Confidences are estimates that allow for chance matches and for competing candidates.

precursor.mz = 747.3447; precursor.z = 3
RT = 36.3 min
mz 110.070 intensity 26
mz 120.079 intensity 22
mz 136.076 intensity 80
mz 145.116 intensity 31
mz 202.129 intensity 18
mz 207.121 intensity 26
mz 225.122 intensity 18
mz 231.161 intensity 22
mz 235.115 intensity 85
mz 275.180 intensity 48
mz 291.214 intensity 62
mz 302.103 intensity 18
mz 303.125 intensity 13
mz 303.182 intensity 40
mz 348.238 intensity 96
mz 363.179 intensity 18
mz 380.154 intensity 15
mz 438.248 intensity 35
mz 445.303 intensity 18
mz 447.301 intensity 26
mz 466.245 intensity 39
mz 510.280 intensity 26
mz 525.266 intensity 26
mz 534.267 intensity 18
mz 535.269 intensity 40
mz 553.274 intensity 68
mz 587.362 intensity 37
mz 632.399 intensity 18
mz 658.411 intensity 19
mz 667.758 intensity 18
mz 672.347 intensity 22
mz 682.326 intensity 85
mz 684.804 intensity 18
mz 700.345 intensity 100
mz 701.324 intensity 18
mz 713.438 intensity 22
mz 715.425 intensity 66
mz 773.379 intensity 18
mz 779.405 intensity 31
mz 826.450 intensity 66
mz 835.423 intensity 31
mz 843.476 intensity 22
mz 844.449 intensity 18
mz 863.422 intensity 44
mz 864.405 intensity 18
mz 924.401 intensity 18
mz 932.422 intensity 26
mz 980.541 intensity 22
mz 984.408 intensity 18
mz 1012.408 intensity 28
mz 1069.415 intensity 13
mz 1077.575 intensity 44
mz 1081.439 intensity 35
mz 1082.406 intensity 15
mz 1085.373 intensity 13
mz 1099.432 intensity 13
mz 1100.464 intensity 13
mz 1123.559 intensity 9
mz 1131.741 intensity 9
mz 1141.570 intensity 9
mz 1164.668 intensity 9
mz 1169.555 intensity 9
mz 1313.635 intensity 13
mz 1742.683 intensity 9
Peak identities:
m/z 291.214: y1 +K[iTRAQ4plex]
m/z 348.238: y2 +G
m/z 447.301: y3 +V
m/z 779.405: y7
m/z 1141.570: y10 +PHQ
m/z 202.129: b1 +[iTRAQ4plex]-G
m/z 303.182: b2 +T
m/z 466.245: b3 +Y
m/z 553.274: b4 +S
m/z 700.345: b5 +F
m/z 863.422: b6 +Y
m/z 1012.408: b7 +C[Methylthio]
m/z 1099.432: b8 +S
m/z 587.362: y5-CH4SO
m/z 715.425: y7-CH4SO
m/z 843.476: y8-CH4SO
m/z 980.541: y9-CH4SO
m/z 535.269: b4-H2O
m/z 682.326: b5-H2O
m/z 1081.439: b8-H2O
m/z 275.180: a2
m/z 438.248: a3
m/z 672.347: a5
m/z 984.408: a7
m/z 363.179: int(PHQ)
m/z 110.070: H immonium
m/z 120.079: F immonium
m/z 136.076: Y immonium
Match: [iTRAQ4plex]-GTYSFYC[Methylthio]SPHQGAGM[Oxidation]VGK[iTRAQ4plex]
Estimated confidence: 98%
Theoretical neutral mass: 2239.0104 Da; Cleavages seen: 12 of 17; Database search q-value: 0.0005; Protein: Plastocyanin (COLO4_26078, A0A1R3HZ20); Location: 146-163; Species: Corchorus olitorius

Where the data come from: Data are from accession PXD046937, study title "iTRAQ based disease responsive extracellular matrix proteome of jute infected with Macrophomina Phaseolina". Species sampled: Corchorus olitorius. Sample conditions: run type: fraction series; material: seedling extracellular matrix; extract: CaCl2-extracted cell wall proteins; itraq mix: uninfected control (114), Macrophomina phaseolina infected 24 h (115), 48 h (116), 96 h (117); fraction: SCX fraction 3. Proteolysis was carried out with trypsin. Note that the instrument was TripleTOF 6600.